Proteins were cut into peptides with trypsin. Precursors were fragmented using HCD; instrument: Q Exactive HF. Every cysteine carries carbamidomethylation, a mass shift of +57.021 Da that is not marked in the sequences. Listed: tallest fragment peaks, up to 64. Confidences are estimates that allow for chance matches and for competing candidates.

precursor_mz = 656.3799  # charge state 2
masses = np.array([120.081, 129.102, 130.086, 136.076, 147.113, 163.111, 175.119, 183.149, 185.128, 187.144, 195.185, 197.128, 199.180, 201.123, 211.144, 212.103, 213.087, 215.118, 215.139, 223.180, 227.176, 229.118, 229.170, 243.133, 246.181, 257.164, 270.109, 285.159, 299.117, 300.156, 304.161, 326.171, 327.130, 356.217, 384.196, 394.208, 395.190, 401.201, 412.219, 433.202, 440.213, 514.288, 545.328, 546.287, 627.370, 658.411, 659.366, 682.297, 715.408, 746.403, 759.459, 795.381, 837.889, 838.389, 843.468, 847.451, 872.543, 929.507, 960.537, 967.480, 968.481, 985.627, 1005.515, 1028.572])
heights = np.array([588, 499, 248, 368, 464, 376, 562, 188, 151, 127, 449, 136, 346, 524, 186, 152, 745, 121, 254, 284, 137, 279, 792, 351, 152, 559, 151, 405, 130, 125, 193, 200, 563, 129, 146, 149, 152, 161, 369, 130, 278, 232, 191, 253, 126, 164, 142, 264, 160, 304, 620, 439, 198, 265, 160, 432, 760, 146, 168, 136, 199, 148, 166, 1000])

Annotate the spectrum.
y1 +K at 147.11, y2 +V at 246.18, y5 +ADI at 545.33, y6 +L at 658.41, y7 +T at 759.46, y8 +I at 872.54, y9 +I at 985.63, b3 +GGP at 212.10, b4 +N(+0.98) at 327.13, b5 +I at 440.21, y1-18 at 129.10, y1-17 at 130.09, a5 at 412.22

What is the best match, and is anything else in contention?
GGPN(+0.98)IITLADIVK (fairly high)